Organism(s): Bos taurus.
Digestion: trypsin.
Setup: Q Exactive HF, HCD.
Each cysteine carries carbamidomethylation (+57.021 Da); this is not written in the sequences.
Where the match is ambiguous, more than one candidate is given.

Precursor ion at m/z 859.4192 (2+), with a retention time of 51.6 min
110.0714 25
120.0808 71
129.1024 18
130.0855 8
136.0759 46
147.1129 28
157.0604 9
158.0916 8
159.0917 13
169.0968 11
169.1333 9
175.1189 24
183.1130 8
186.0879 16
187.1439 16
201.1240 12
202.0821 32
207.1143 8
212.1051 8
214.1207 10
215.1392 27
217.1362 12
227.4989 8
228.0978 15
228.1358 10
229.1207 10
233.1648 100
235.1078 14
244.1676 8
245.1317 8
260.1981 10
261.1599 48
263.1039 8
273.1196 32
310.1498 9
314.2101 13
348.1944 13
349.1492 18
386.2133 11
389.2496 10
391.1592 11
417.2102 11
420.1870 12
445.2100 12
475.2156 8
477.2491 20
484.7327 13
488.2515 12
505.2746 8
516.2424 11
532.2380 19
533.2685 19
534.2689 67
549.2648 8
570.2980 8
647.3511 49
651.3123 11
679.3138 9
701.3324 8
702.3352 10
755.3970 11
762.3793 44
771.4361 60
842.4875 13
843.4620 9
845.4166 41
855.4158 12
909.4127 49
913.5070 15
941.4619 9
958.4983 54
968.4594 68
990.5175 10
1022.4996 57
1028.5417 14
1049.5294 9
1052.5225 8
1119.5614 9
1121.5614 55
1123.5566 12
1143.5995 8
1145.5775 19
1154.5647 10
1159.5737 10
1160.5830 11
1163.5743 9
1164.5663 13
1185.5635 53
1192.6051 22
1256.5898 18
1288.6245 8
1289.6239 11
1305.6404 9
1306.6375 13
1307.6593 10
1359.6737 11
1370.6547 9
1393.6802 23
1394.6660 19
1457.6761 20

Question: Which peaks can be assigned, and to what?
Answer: a2 (233.1648); imm F (120.0808); y5 (534.2689); y9 (1022.4996); y10-CH4SO (1121.5614); y9-CH4SO (958.4983); y10 (1185.5635); y8 (909.4127); y6 (647.3511); b2 (261.1599); imm Y (136.0759); y7 (762.3793); y8-CH4SO (845.4166); int. SNA (273.1196); y1 (147.1129); y13-CH4SO (1393.6802); y11-CH4SO (1192.6051); y13 (1457.6761); y4 (477.2491); b5 (533.2685); y1-H2O (129.1024); y11 (1256.5898); int. FSN (349.1492); b3 (348.1944); y12-CH4SO (1306.6375); int. FSNA (420.1870); b4-NH3 (445.2100); b5-NH3 (516.2424); int. LGG (228.1358); y2 (260.1981); b6-NH3 (679.3138); y12 (1370.6547); y1-NH3 (130.0855); a5 (505.2746)

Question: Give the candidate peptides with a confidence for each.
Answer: LFSNAYLM[Oxidation]DLGGCIK [99%]

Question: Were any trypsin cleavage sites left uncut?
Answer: No missed cleavages.

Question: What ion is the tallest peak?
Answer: The signal at m/z 233.1648 corresponds to a2, namely the first 2 residues (LF), charge 1+, minus CO.